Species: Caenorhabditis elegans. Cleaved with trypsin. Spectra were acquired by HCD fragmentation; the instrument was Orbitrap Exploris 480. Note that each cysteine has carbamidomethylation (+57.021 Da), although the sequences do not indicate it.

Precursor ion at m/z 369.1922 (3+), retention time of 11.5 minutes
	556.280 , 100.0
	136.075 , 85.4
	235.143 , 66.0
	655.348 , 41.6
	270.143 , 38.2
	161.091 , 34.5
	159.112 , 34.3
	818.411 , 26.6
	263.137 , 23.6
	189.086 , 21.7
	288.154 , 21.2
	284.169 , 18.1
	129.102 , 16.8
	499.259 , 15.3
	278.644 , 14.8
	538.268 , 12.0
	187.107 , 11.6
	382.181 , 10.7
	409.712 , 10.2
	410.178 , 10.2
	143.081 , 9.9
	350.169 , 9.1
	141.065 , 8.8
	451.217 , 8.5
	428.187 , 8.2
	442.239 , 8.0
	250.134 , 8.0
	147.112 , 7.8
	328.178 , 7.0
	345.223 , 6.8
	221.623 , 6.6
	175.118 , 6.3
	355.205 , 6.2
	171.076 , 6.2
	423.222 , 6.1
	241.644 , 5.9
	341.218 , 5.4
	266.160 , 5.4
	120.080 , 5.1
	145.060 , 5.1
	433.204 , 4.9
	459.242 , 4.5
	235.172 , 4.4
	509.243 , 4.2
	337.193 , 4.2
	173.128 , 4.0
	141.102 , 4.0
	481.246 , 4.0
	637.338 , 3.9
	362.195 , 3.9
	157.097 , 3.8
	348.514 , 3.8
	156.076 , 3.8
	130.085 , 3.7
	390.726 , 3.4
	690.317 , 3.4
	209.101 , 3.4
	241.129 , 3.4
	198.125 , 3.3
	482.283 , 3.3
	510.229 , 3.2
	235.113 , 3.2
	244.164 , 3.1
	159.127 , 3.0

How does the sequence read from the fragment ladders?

The precursor's neutral mass is 1104.555 Da, given m/z 369.1922 and charge 3+.

y series read C-terminus first; origin at water plus a proton (19.018):
y1 147.112: +128.094 = K
y2 284.169: +137.057 = H
y3 355.205: +71.036 = A
y4 442.239: +87.034 = S
y5 499.259: +57.020 = G
y6 556.280: +57.021 = G
y7 655.348: +99.068 = V
y8 818.411: +163.063 = Y
Final y -> MH+: 287.15 = a mass that would fit M + R

b ions in order from the N-terminus, measured from a proton (1.007):
b2 189.086: +188.079 = a mass that would fit G + M, or S + T
b3 288.154: +99.068 = V
b4 451.217: +163.063 = Y

These steps get as far as (188.079 Da)VYVGGSAHK, leaving the gaps open.

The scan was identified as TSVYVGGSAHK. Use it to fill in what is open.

The gap of 188.079 is TS, calculated 188.080.
Whole peptide: calculated 1104.556 Da, measured 1104.555.

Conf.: secure, 99%
Annotated peaks:
556.28  y6
136.08  imm. Y
235.14  int(VY-CO)
655.35  y7
270.14  b3-H2O
161.09  a2
159.11  int(SV-CO)
818.41  y8
263.14  int(VY)
189.09  b2
288.15  b3
284.17  y2
129.10  y1-H2O
499.26  y5
278.64  y6²⁺
538.27  y6-H2O
187.11  int(SV)
409.71  y8²⁺
350.17  int(SVY)
451.22  b4
442.24  y4
250.13  y5²⁺
147.11  y1
328.18  y7²⁺
221.62  y4²⁺
355.21  y3
171.08  b2-H2O
423.22  a4
266.16  y2-H2O
145.06  int(GS)
433.20  b4-H2O
459.24  y9²⁺
481.25  y5-H2O
637.34  y7-H2O
157.10  int(VG)
130.09  y1-NH3
209.10  int(AH)
241.13  y5-H2O²⁺